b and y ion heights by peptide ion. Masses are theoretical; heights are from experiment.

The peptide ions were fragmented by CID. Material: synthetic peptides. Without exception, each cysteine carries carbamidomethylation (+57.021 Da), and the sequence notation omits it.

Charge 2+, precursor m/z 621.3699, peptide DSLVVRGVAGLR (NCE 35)
(316.150,20) = b3
(345.224,10) = y3
(415.219,20) = b4
(416.262,20) = y4
(463.798,10) = y9++
(520.340,20) = y10++
(563.856,999) = y11++
(572.352,100) = y6
(670.388,30) = b6
(826.478,20) = b8
(827.521,10) = y8
(897.515,30) = b9
(954.537,30) = b10
(1039.673,30) = y10
(1067.621,70) = b11

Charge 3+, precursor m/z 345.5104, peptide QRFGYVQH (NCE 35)
(156.077,214) = y1
(192.106,214) = y3++
(216.621,71) = b3++
(245.132,143) = b4++
(273.637,214) = y4++
(284.135,285) = y2
(285.167,71) = b2
(326.664,428) = b5++
(375.682,71) = y6++
(376.198,143) = b6++
(383.204,999) = y3
(432.235,71) = b3
(453.733,143) = y7++
(489.257,143) = b4
(652.320,71) = b5

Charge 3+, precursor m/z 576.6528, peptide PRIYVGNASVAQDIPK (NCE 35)
(244.166,230) = y2
(336.190,20) = y6++
(357.250,50) = y3
(385.724,80) = y7++
(400.724,50) = b7++
(429.240,70) = y8++
(436.243,200) = b8++
(464.759,20) = y9++
(472.277,130) = y4
(479.759,260) = b9++
(521.780,50) = y10++
(529.293,370) = b10++
(530.309,100) = b4
(550.291,100) = y11++
(564.812,430) = b11++
(600.335,190) = y5
(628.841,50) = b12++
(629.377,90) = b5
(671.372,659) = y6
(681.357,20) = y13++
(686.398,240) = b6
(737.899,10) = y14++
(742.896,999) = b14++
(770.441,240) = y7
(791.423,60) = b15++
(800.441,120) = b7
(815.949,20) = y15++
(857.473,190) = y8
(871.478,70) = b8
(928.510,20) = y9
(958.510,40) = b9
(1057.579,10) = b10

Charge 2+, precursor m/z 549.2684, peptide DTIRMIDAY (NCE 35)
(182.081,533) = y1
(217.082,44) = b2
(253.118,200) = y2
(330.166,44) = b3
(368.145,355) = y3
(384.689,22) = y6++
(423.213,44) = b7++
(441.231,44) = y7++
(458.731,710) = b8++
(481.229,44) = y4
(486.267,89) = b4
(491.755,22) = y8++
(612.270,67) = y5
(617.308,89) = b5
(730.392,910) = b6
(768.371,222) = y6
(845.419,400) = b7
(881.455,89) = y7
(916.456,999) = b8

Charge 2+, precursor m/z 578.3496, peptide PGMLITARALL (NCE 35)
(245.186,30) = y2
(286.122,240) = b3
(316.223,10) = y3
(399.206,410) = b4
(420.742,90) = b8++
(435.792,40) = y8++
(456.260,579) = b9++
(472.324,120) = y4
(501.312,30) = y9++
(512.290,849) = b5
(529.823,30) = y10++
(543.361,260) = y5
(613.338,70) = b6
(644.409,999) = y6
(684.375,50) = b7
(757.493,739) = y7
(840.476,80) = b8
(870.577,260) = y8
(911.513,230) = b9
(1001.618,90) = y9
(1024.597,60) = b10
(1058.639,70) = y10